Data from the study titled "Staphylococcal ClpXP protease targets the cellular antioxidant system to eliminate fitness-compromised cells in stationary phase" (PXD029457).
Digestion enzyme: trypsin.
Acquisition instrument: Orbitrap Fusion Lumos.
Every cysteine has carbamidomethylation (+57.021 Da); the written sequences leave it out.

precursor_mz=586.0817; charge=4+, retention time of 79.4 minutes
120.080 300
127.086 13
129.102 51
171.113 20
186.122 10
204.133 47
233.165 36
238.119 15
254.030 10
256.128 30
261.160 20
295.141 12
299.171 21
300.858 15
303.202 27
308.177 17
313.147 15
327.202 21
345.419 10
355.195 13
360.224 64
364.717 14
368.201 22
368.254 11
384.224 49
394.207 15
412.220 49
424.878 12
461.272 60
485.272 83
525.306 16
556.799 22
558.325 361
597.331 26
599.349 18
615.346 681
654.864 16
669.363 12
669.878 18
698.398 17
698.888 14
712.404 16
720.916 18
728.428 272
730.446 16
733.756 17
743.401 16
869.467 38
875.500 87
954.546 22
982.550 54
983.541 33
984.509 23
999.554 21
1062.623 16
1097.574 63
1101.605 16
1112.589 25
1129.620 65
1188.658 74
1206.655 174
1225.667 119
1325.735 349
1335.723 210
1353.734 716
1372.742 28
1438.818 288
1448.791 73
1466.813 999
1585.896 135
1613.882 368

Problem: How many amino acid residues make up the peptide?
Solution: Residues: 23.

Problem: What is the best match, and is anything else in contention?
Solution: AGIKDPNRPIGSFLFLGPTGVGK
Estimated probability: 0.99

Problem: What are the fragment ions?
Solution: 204.133 -> y2; 303.202 -> y3; 360.224 -> y4; 461.272 -> y5; 558.325 -> y6; 615.346 -> y7; 308.177 -> y7²⁺; 728.428 -> y8; 364.717 -> y8²⁺; 875.500 -> y9; 485.272 -> b5; 1206.655 -> b12; 1353.734 -> b13; 1466.813 -> b14; 1613.882 -> b15; 129.102 -> y1-H2O; 186.122 -> y2-H2O; 597.331 -> y7-H2O; 299.171 -> y7-H2O²⁺; 1188.658 -> b12-H2O; 1335.723 -> b13-H2O; 1448.791 -> b14-H2O; 982.550 -> b19-H2O²⁺; 1325.735 -> a13; 1438.818 -> a14; 1585.896 -> a15; 171.113 -> internal GI; 233.165 -> internal FL-CO; 238.119 -> internal GPT-H2O; 256.128 -> internal GPT; 261.160 -> internal FL; 355.195 -> internal PIGS; 412.220 -> internal PTGVG; 120.080 -> imm. F

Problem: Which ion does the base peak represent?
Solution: Peak m/z 1466.813 -> b14: the first 14 residues (AGIKDPNRPIGSFL), charge 1+.